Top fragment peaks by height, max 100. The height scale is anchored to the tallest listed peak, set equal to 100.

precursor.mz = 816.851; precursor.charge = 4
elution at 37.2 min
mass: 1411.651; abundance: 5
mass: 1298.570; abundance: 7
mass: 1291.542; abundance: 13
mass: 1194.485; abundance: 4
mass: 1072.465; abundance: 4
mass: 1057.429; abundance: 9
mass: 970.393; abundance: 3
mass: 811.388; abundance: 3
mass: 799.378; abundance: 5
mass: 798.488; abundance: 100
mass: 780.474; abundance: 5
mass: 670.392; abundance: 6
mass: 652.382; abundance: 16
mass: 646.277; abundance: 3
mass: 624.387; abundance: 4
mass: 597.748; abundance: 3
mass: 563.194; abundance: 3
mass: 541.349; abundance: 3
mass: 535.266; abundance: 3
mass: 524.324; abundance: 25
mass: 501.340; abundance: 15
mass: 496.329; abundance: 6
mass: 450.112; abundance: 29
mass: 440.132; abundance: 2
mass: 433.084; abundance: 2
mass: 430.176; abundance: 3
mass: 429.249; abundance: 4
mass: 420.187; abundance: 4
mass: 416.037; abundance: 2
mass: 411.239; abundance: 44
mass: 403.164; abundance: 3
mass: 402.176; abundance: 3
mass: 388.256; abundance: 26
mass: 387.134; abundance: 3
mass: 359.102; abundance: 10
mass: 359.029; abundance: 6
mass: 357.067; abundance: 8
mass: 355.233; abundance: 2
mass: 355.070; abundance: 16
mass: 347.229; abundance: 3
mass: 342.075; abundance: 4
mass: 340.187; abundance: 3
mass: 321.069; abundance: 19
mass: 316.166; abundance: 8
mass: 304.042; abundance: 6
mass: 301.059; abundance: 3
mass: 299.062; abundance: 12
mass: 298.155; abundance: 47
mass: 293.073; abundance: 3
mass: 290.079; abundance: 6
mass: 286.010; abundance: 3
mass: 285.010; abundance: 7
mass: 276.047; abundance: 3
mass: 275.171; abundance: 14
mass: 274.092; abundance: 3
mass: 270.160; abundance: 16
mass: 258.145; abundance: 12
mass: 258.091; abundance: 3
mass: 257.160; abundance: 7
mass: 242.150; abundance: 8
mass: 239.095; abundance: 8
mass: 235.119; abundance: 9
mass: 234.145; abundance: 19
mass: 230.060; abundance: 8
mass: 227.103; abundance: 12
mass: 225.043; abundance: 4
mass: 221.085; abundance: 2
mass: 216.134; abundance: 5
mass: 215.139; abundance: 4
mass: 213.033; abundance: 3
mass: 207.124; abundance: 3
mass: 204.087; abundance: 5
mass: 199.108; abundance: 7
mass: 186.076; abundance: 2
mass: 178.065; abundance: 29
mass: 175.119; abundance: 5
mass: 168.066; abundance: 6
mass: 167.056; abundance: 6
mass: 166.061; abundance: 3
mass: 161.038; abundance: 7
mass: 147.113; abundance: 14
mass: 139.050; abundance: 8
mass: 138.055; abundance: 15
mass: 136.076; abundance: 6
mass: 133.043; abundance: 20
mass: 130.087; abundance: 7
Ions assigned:
ion	m/z
y1-NH3	130.087
a1	133.043
y1	147.113
y2-H2O	216.134
y2	234.145
a2	293.073
b2	321.069
y3	347.229
b3	450.112
b4	563.194
y10^2+	597.748
y11^2+	646.277
y8	970.393
y9	1057.429
y10	1194.485
y11	1291.542
Top candidate: C[+57.0215]C[+57.0215]ELPALRDEETC[+57.0215]PELPHSC[+57.0215]SC[+57.0215]SEISK
Match confidence: good
Elemental formula: C130H210N38O50S5
Explained intensity: 19%
Protein match: Collagen alpha-1(XIV) chain (COL14A1, A0A9L0RD15)
Species: Equus caballus
Order taken from the database: P5-L16, C20-E24

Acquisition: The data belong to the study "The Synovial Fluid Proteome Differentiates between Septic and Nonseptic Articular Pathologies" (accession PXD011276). Biological source: Equus caballus. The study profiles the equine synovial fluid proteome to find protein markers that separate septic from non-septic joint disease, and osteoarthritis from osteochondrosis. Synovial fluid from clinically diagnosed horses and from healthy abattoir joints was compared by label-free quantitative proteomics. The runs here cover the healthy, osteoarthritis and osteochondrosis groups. The sample: material: synovial fluid; health: healthy; collection: post mortem, abattoir; extract: ProteoMiner low-abundance protein enrichment, on-bead tryptic digest. Proteins were proteolysed with trypsin. The mass spectrometer used for acquisition was Q Exactive.